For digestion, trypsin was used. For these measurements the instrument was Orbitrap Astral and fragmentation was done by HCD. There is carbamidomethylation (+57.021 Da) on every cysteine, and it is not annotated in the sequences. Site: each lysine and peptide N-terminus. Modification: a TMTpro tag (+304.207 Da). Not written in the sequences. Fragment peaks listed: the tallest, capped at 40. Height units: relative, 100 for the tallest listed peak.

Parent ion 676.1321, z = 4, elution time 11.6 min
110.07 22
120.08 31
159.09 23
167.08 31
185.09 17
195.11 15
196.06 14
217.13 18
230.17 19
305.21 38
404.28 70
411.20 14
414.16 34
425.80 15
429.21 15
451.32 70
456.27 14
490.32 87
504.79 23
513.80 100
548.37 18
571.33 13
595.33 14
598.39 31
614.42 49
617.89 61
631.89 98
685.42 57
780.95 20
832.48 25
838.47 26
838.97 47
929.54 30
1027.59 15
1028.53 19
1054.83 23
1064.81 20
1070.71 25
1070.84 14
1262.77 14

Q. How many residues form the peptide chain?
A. Its length is 15 residues.

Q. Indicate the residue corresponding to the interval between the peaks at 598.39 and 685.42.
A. The observed gap, 87.03, agrees with the residue mass of serine (S), 87.03.

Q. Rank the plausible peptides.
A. LKEPWPNSDPPFSFK
Conf.: 0.99
Close rivals: n/a

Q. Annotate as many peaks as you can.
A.
imm. F	120.08
imm. W	159.09
internal PP	195.11
intact tag	305.21
internal PNSD	414.16
b2^2	425.80
internal PPFS	429.21
y1	451.32
y5-H2O^2	456.27
b3^2	490.32
y6-H2O^2	504.79
y6^2	513.80
y2	598.39
b5^2	631.89
y3	685.42
b8^2	780.95
y4	832.48
b9^2	838.47
b9^2+i	838.97
y5	929.54
b5	1262.77

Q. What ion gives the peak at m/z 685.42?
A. m/z 685.42 is y3: the last 3 residues (SFK), charge 1+.

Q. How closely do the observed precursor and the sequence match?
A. The calculated value is m/z 676.1347, and the resulting error is -3.9 ppm.

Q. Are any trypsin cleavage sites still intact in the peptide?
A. No cut occurred after K2, so the count is 1.